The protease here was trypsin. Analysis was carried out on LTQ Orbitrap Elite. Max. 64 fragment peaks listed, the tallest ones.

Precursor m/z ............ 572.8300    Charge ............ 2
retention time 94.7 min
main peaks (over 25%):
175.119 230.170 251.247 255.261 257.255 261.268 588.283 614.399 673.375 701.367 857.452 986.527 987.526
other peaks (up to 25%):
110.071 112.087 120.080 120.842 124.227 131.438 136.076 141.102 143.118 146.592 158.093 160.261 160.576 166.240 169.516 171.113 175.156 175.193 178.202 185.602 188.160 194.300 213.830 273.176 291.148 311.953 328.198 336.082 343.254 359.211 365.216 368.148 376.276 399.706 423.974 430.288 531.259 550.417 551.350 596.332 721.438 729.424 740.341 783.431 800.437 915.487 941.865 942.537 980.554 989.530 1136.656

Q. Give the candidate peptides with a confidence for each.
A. (tmt)-GEDGLVGLR, 99%

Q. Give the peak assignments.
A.
112.087: R-NH3 immonium
158.093: y1-NH3
175.119: y1
230.170: whole tag
328.198: y3-NH3
365.216: y7(2+)
531.259: b3
588.283: b4
614.399: y6
673.375: a5
701.367: b5
729.424: y7
800.437: b6
857.452: b7

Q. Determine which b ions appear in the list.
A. b3, b4, b5, b6 and b7.

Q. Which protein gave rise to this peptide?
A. Collagen, type XVIII, alpha (MGAL_10B039461, A0A8B6F802), residues 872 to 880.

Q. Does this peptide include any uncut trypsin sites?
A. No missed sites.

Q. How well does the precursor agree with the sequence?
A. From the calculated m/z, 572.8298, an error of +0.3 ppm follows.